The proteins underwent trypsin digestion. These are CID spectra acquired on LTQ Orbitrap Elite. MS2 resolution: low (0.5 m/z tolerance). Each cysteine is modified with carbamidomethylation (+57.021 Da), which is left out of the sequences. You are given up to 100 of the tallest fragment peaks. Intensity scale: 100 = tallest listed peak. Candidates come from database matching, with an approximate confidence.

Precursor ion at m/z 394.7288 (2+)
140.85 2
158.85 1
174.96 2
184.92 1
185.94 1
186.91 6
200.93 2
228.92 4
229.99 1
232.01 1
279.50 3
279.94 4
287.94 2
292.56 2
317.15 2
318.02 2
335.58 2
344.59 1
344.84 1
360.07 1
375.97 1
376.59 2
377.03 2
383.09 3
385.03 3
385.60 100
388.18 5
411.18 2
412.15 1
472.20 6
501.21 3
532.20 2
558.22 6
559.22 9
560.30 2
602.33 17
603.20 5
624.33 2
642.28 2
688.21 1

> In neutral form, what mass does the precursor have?
It comes to 787.443 Da, via (m/z − 1.00728) × 2.

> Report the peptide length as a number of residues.
Residues: 8.

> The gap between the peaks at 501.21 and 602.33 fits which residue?
Gap 101.12: threonine (T), residue mass 101.05.

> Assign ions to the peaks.
388.18 y4, 501.21 y5 +L, 602.33 y6 +T, 186.91 b2 +AD, 287.94 b3 +T, 472.20 b5 +LA, 383.09 b4-H2O, 385.60 p-H2O^2+, 603.20 y6 iso1

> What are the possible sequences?
ADTLAAVK, probability 98%